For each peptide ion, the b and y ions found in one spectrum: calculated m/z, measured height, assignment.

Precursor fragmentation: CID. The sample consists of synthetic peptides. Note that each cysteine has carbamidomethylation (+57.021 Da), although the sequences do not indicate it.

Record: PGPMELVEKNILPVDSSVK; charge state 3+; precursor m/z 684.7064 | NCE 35
1) 1321.718 ... 3 <b12>
2) 1208.634 ... 2 <b11>
3) 1095.550 ... 2 <b10>
4) 1071.604 ... 7 <y10>
5) 981.507 ... 9 <b9>
6) 978.030 ... 12 <y18++>
7) 957.562 ... 7 <y9>
8) 953.503 ... 2 <b18++>
9) 949.519 ... 8 <y17++>
10) 900.992 ... 3 <y16++>
11) 853.412 ... 17 <b8>
12) 844.477 ... 32 <y8>
13) 835.472 ... 3 <y15++>
14) 816.937 ... 10 <b15++>
15) 770.951 ... 4 <y14++>
16) 759.423 ... 1 <b14++>
17) 731.393 ... 100 <y7>
18) 724.370 ... 25 <b7>
19) 714.409 ... 4 <y13++>
20) 709.889 ... 2 <b13++>
21) 664.875 ... 2 <y12++>
22) 661.363 ... 13 <b12++>
23) 634.341 ... 7 <y6>
24) 625.301 ... 10 <b6>
25) 604.821 ... 15 <b11++>
26) 600.353 ... 5 <y11++>
27) 548.279 ... 10 <b10++>
28) 536.306 ... 2 <y10++>
29) 535.272 ... 5 <y5>
30) 512.217 ... 8 <b5>
31) 491.257 ... 2 <b9++>
32) 422.742 ... 5 <y8++>
33) 420.245 ... 6 <y4>
34) 383.175 ... 3 <b4>
35) 366.200 ... 7 <y7++>

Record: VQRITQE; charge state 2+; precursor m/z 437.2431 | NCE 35
1) 774.410 ... 13 <y6>
2) 726.426 ... 83 <b6>
3) 646.352 ... 83 <y5>
4) 598.367 ... 64 <b5>
5) 497.319 ... 55 <b4>
6) 490.251 ... 23 <y4>
7) 387.709 ... 13 <y6++>
8) 384.235 ... 34 <b3>
9) 377.167 ... 40 <y3>
10) 363.716 ... 100 <b6++>
11) 323.680 ... 2 <y5++>
12) 299.687 ... 2 <b5++>
13) 276.119 ... 45 <y2>
14) 228.134 ... 38 <b2>
15) 148.060 ... 32 <y1>

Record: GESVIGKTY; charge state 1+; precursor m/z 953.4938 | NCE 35
1) 772.420 ... 100 <b8>
2) 767.430 ... 24 <y7>
3) 680.398 ... 4 <y6>
4) 671.372 ... 26 <b7>
5) 581.329 ... 16 <y5>
6) 543.277 ... 10 <b6>
7) 486.256 ... 18 <b5>
8) 468.245 ... 33 <y4>
9) 411.224 ... 7 <y3>
10) 373.172 ... 4 <b4>

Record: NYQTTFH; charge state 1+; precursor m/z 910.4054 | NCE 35
1) 796.362 ... 49 <y6>
2) 755.336 ... 70 <b6>
3) 633.299 ... 47 <y5>
4) 608.267 ... 26 <b5>
5) 507.220 ... 42 <b4>
6) 505.241 ... 100 <y4>
7) 406.172 ... 65 <b3>
8) 404.193 ... 56 <y3>
9) 303.145 ... 49 <y2>
10) 278.114 ... 9 <b2>

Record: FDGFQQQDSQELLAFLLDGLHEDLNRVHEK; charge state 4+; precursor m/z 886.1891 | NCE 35
1) 1607.734 ... 2 <b14>
2) 1536.697 ... 2 <b13>
3) 1423.612 ... 6 <b12>
4) 1346.190 ... 1 <y23++>
5) 1324.119 ... 1 <b23++>
6) 1310.528 ... 15 <b11>
7) 1288.677 ... 1 <y22++>
8) 1276.639 ... 2 <y10>
9) 1266.606 ... 1 <b22++>
10) 1245.161 ... 2 <y21++>
11) 1181.486 ... 14 <b10>
12) 1139.580 ... 4 <y9>
13) 1132.548 ... 6 <b29+++>
14) 1116.610 ... 18 <y19++>
15) 1093.885 ... 6 <y28+++>
16) 1089.534 ... 4 <b28+++>
17) 1074.877 ... 3 <y27+++>
18) 1060.068 ... 53 <y18++>
19) 1053.427 ... 4 <b9>
20) 1043.847 ... 2 <b27+++>
21) 1025.855 ... 9 <y26+++>
22) 1010.538 ... 2 <y8>
23) 1003.526 ... 100 <y17++>
24) 983.168 ... 11 <y25+++>
25) 968.008 ... 96 <y16++>
26) 966.395 ... 7 <b8>
27) 940.482 ... 13 <y24+++>
28) 897.796 ... 6 <y23+++>
29) 895.511 ... 7 <y7>
30) 894.474 ... 11 <y15++>
31) 859.454 ... 6 <y22+++>
32) 851.368 ... 10 <b7>
33) 837.932 ... 65 <y14++>
34) 830.443 ... 8 <y21+++>
35) 787.757 ... 4 <y20+++>
36) 782.427 ... 11 <y6>
37) 781.390 ... 40 <y13++>
38) 744.743 ... 3 <y19+++>
39) 723.876 ... 51 <y12++>
40) 723.310 ... 8 <b6>
41) 707.048 ... 6 <y18+++>
42) 695.365 ... 4 <y11++>
43) 669.353 ... 3 <y17+++>
44) 668.384 ... 2 <y5>
45) 645.674 ... 8 <y16+++>
46) 638.823 ... 10 <y10++>
47) 596.651 ... 4 <y15+++>
48) 595.251 ... 9 <b5>
49) 570.294 ... 2 <y9++>
50) 558.957 ... 2 <y14+++>
51) 467.193 ... 4 <b4>
52) 448.259 ... 3 <y7++>
53) 413.214 ... 1 <y3>
54) 320.124 ... 3 <b3>

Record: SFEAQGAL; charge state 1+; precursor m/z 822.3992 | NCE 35
1) 691.305 ... 100 <b7>
2) 620.267 ... 17 <b6>
3) 588.299 ... 9 <y6>
4) 563.246 ... 24 <b5>
5) 459.256 ... 6 <y5>
6) 435.187 ... 8 <b4>
7) 388.219 ... 8 <y4>
8) 364.150 ... 4 <b3>
9) 235.108 ... 2 <b2>

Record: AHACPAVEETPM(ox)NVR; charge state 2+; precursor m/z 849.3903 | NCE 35
1) 1523.662 ... 4 <b14>
2) 1489.677 ... 32 <y13>
3) 1418.640 ... 25 <y12>
4) 1258.610 ... 100 <y11>
5) 1161.557 ... 6 <y10>
6) 1090.520 ... 14 <y9>
7) 1066.462 ... 24 <b10>
8) 991.451 ... 46 <y8>
9) 965.415 ... 18 <b9>
10) 862.409 ... 13 <y7>
11) 836.372 ... 11 <b8>
12) 813.872 ... 11 <y14++>
13) 745.342 ... 7 <y13++>
14) 733.366 ... 20 <y6>
15) 709.824 ... 8 <y12++>
16) 707.329 ... 27 <b7>
17) 632.318 ... 28 <y5>
18) 629.808 ... 11 <y11++>
19) 608.261 ... 7 <b6>
20) 537.224 ... 1 <b5>
21) 440.171 ... 31 <b4>
22) 280.140 ... 13 <b3>

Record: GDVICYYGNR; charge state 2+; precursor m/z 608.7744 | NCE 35
1) 1042.430 ... 3 <b9>
2) 945.425 ... 21 <y7>
3) 928.387 ... 6 <b8>
4) 871.365 ... 21 <b7>
5) 832.341 ... 100 <y6>
6) 708.302 ... 15 <b6>
7) 672.310 ... 39 <y5>
8) 580.264 ... 3 <y9++>
9) 545.239 ... 19 <b5>
10) 522.750 ... 12 <y8++>
11) 509.247 ... 28 <y4>
12) 473.216 ... 23 <y7++>
13) 416.674 ... 2 <y6++>
14) 385.208 ... 21 <b4>
15) 346.183 ... 26 <y3>
16) 289.162 ... 4 <y2>
17) 272.124 ... 25 <b3>

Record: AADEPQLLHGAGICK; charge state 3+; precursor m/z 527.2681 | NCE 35
1) 754.880 ... 2 <y14++>
2) 719.361 ... 100 <y13++>
3) 661.848 ... 7 <y12++>
4) 597.327 ... 55 <y11++>
5) 484.771 ... 2 <y9++>
6) 387.151 ... 6 <b4>
7) 258.108 ... 3 <b3>

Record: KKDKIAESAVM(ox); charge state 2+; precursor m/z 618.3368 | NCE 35
1) 1107.571 ... 2 <y10>
2) 1070.620 ... 19 <b10>
3) 979.477 ... 3 <y9>
4) 971.552 ... 8 <b9>
5) 900.515 ... 2 <b8>
6) 864.450 ... 4 <y8>
7) 813.483 ... 8 <b7>
8) 736.355 ... 2 <y7>
9) 684.440 ... 4 <b6>
10) 554.289 ... 100 <y10++>
11) 552.233 ... 2 <y5>
12) 535.814 ... 32 <b10++>
13) 500.319 ... 3 <b4>
14) 486.280 ... 3 <b9++>
15) 423.191 ... 2 <y4>
16) 372.224 ... 2 <b3>
17) 265.122 ... 3 <y2>
18) 257.197 ... 1 <b2>

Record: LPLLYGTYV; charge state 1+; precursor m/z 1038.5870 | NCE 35
1) 925.503 ... 13 <y8>
2) 921.508 ... 100 <b8>
3) 828.450 ... 3 <y7>
4) 758.445 ... 38 <b7>
5) 715.366 ... 19 <y6>
6) 657.397 ... 24 <b6>
7) 602.282 ... 19 <y5>
8) 600.376 ... 60 <b5>
9) 439.219 ... 6 <y4>
10) 437.312 ... 14 <b4>
11) 324.228 ... 19 <b3>

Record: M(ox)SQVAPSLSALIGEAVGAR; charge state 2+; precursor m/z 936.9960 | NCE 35
1) 1698.873 ... 2 <b18>
2) 1570.815 ... 5 <b16>
3) 1510.859 ... 7 <y16>
4) 1471.746 ... 2 <b15>
5) 1411.790 ... 30 <y15>
6) 1400.709 ... 3 <b14>
7) 1340.753 ... 100 <y14>
8) 1271.666 ... 2 <b13>
9) 1243.700 ... 2 <y13>
10) 1214.645 ... 13 <b12>
11) 1156.668 ... 3 <y12>
12) 1101.561 ... 5 <b11>
13) 1043.584 ... 16 <y11>
14) 988.477 ... 2 <b10>
15) 956.552 ... 6 <y10>
16) 917.440 ... 3 <b9>
17) 885.515 ... 6 <y9>
18) 830.408 ... 6 <b8>
19) 819.962 ... 2 <y17++>
20) 772.431 ... 11 <y8>
21) 706.399 ... 2 <y15++>
22) 670.880 ... 1 <y14++>
23) 659.347 ... 24 <y7>
24) 602.326 ... 3 <y6>
25) 533.239 ... 15 <b5>
26) 473.283 ... 4 <y5>
27) 462.202 ... 7 <b4>
28) 402.246 ... 2 <y4>
29) 363.133 ... 6 <b3>
30) 303.178 ... 2 <y3>

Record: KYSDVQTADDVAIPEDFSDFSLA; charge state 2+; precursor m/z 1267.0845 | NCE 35
1) 1410.679 ... 1 <y13>
2) 1406.680 ... 100 <b13>
3) 1311.610 ... 3 <y12>
4) 1293.596 ... 8 <b12>
5) 1240.573 ... 9 <y11>
6) 1222.559 ... 14 <b11>
7) 1127.489 ... 94 <y10>
8) 1123.490 ... 3 <b10>
9) 1122.503 ... 1 <b20++>
10) 1008.463 ... 2 <b9>
11) 893.436 ... 2 <b8>

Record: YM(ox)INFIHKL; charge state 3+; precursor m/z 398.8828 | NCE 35
1) 771.451 ... 4 <y6>
2) 685.301 ... 32 <b5>
3) 657.408 ... 7 <y5>
4) 538.233 ... 13 <b4>
5) 532.273 ... 19 <b8++>
6) 516.289 ... 74 <y8++>
7) 510.340 ... 20 <y4>
8) 468.226 ... 3 <b7++>
9) 442.771 ... 100 <y7++>
10) 424.190 ... 4 <b3>
11) 386.229 ... 19 <y6++>
12) 329.208 ... 7 <y5++>
13) 311.106 ... 20 <b2>
14) 260.197 ... 22 <y2>
15) 255.674 ... 6 <y4++>
16) 199.132 ... 4 <y3++>
17) 132.102 ... 6 <y1>